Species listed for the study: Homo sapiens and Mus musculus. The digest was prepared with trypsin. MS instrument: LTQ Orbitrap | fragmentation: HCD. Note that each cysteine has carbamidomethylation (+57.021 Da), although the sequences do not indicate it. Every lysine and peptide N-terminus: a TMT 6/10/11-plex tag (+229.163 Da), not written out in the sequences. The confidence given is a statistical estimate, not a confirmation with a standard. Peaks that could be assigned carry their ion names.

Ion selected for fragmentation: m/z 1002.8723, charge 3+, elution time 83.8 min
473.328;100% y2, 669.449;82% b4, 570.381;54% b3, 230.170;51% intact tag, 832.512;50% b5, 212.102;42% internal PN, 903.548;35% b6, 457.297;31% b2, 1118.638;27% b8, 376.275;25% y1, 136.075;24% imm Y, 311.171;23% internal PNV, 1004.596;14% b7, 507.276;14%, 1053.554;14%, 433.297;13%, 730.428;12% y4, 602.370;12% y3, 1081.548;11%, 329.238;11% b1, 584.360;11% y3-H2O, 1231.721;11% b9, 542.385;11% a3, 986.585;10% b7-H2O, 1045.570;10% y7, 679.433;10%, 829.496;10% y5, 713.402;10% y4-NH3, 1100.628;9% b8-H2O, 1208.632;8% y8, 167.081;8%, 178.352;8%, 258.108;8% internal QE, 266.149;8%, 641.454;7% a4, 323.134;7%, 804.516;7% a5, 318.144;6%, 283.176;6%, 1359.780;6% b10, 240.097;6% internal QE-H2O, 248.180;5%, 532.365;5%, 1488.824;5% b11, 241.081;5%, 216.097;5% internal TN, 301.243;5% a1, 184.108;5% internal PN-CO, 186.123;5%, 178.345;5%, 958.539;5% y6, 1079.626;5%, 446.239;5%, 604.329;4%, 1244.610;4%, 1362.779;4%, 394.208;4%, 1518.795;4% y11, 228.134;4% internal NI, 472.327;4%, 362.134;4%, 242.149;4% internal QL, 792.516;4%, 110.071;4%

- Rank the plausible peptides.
  VQLVYATNIQEPNVYSEVQEPK (secure)

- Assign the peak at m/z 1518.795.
  Ion: y11. m/z: 1518.795. Corresponds to the last 11 residues (PNVYSEVQEPK), charge 1+.